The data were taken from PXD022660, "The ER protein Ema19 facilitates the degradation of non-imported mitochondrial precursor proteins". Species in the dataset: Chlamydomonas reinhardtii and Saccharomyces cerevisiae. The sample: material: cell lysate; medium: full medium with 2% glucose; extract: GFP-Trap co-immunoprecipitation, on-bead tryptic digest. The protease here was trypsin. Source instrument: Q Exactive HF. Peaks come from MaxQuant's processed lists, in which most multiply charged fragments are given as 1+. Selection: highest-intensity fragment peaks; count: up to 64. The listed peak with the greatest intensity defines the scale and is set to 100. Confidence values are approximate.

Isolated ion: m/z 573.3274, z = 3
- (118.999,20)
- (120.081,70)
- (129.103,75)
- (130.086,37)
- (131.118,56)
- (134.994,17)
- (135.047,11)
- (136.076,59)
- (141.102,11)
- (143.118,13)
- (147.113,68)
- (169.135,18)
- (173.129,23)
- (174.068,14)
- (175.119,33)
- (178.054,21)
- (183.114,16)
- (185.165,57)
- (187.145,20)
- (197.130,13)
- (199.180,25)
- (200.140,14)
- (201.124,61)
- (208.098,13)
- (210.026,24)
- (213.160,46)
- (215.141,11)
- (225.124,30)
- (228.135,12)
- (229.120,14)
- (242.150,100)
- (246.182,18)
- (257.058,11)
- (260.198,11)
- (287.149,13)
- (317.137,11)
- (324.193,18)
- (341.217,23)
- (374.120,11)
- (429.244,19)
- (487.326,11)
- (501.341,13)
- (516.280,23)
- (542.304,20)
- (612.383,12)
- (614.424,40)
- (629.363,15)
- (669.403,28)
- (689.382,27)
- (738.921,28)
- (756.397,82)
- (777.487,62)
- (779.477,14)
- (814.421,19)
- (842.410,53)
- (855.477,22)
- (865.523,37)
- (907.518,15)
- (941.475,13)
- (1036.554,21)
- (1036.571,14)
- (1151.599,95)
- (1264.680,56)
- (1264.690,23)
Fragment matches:
147.113 y1+
246.182 y2+
487.326 y4+
907.518 y7+
1036.571 y8+
1151.599 y9+
1264.680 y10+
689.382 y11++
738.921 y12++
242.150 b2+
341.217 b3+
129.103 y1-H2O+
130.086 y1-NH3+
225.124 b2-NH3+
324.193 b3-NH3+
374.120 int(DEE)
136.076 Y immonium
Peptide call: LQVLLDEEYKQLVK
How sure: 99%
Chemical formula: C79H132N18O24
Precursor mass error: -3.4 ppm
Share of listed intensity explained: 36%
Cleavages seen: 9 of 13
Organism: Saccharomyces cerevisiae